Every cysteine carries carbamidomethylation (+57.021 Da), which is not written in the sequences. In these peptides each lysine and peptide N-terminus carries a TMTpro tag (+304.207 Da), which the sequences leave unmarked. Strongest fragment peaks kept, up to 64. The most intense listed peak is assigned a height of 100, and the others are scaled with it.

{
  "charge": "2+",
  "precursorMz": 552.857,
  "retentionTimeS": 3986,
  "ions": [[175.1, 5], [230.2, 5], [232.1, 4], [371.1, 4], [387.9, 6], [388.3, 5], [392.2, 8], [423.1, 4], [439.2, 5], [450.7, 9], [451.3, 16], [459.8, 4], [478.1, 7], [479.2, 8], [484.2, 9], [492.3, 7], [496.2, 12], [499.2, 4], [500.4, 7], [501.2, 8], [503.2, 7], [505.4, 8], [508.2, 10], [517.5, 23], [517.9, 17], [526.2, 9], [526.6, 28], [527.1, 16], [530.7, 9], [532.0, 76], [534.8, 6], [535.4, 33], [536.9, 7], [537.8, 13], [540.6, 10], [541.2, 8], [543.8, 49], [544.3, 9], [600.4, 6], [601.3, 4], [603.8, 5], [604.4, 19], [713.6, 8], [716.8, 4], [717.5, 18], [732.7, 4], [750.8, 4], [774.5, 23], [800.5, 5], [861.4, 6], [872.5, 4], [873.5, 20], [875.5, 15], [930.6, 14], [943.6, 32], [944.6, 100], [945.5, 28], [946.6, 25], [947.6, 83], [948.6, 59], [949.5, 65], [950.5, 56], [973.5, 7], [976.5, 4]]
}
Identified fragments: prec-18(2+) 543.8 | b5 774.5 | b6 873.5 | b3 604.4 | b4 717.5 | b7 930.6 | b1 392.2 | y7 713.6 | b2 505.4 | y5 501.2 | y6 600.4 | y4 388.3 | y1 175.1 | y4-17 371.1 | y2 232.1
Peptide candidates:
#1 SLVLGVGR 0.90
PTMs: only the fixed ones; Formula: C43[13C]7H90N12[15N]2O13; Theoretical neutral mass: 1103.6987 Da; Matched intensity: 18%; Cleavages seen: 7 of 7; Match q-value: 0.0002; Protein's organism: Streptomyces formicae; Order not shown by the fragments: none

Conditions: The biological material was derived from Streptomyces formicae. Sample details: material: whole-cell biomass; medium: SFM agar; time: 5 days growth. Proteins were digested with trypsin. Fragment spectra were generated by CID and measured on Orbitrap Eclipse. Low-resolution MS/MS; allow 0.5 m/z on fragment masses.